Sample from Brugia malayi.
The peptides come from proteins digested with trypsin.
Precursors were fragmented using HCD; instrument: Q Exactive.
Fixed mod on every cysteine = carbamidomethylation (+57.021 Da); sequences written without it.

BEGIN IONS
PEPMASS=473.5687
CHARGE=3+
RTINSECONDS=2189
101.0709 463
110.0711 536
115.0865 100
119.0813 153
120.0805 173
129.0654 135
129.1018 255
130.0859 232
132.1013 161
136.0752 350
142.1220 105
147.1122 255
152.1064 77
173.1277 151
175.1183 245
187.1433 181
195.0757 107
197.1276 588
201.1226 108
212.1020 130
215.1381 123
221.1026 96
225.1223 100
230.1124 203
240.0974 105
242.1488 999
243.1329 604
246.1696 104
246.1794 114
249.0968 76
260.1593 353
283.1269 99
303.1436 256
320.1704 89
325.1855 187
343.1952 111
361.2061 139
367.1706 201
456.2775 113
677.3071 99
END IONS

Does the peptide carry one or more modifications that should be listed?
No reportable modification.

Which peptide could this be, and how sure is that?
- TQHIYVNSDDVK (0.99)

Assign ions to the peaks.
imm H at 110.0711, imm Q at 101.0709, imm Y at 136.0752, y1-H2O at 129.1018, y1 at 147.1122, y1-NH3 at 130.0859, b2 at 230.1124, b3 at 367.1706, y3 at 361.2061, b2-H2O at 212.1020, y2 at 246.1794, y3-H2O at 343.1952, y6 at 677.3071